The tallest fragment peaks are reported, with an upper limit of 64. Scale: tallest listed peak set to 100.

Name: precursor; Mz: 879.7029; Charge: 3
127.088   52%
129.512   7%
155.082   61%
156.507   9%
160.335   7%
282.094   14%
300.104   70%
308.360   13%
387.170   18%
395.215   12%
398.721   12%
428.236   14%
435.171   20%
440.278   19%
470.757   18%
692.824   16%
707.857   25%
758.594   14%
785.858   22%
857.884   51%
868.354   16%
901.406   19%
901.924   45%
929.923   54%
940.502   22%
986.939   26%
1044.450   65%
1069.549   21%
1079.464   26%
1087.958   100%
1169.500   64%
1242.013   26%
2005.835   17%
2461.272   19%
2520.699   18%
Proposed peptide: [Acetyl]-PC[Carbamidomethyl]YSDNGSGSGEGEEEGSGAEVHRK (confidence 99%)
Modified residues: acetylation on the N-terminus and carbamidomethylation on C2
Chemical formula: C104H157N33O46S
Monoisotopic mass: 2636.0681 Da
Error: +7.1 ppm
Cleavages seen: 13 of 24
From protein: Tomoregulin-1 (TMEFF1, Q8IYR6)
Position in protein: 142-166
Organism: Homo sapiens
Labelled peaks:
127.088   52% [none]
129.512   7% [none]
155.082   61% [none]
156.507   9% [none]
160.335   7% [none]
282.094   14% [b2-H2O+]
300.104   70% [b2+]
308.360   13% [none]
387.170   18% [none]
395.215   12% [none]
398.721   12% [y7++]
428.236   14% [none]
435.171   20% [a3+]
440.278   19% [y3+]
470.757   18% [y9++]
692.824   16% [y13++]
707.857   25% [none]
758.594   14% [none]
785.858   22% [y15++]
857.884   51% [y17++]
868.354   16% [none]
901.406   19% [y18++]
901.924   45% [none]
929.923   54% [y19++]
940.502   22% [y9+]
986.939   26% [y20++]
1044.450   65% [y21++]
1069.549   21% [y10+]
1079.464   26% [y22-NH3++]
1087.958   100% [y22++]
1169.500   64% [y23++]
1242.013   26% [none]
2005.835   17% [none]
2461.272   19% [none]
2520.699   18% [none]

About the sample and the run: The sample was sourced from Homo sapiens. For these spectra the fragmentation method was HCD.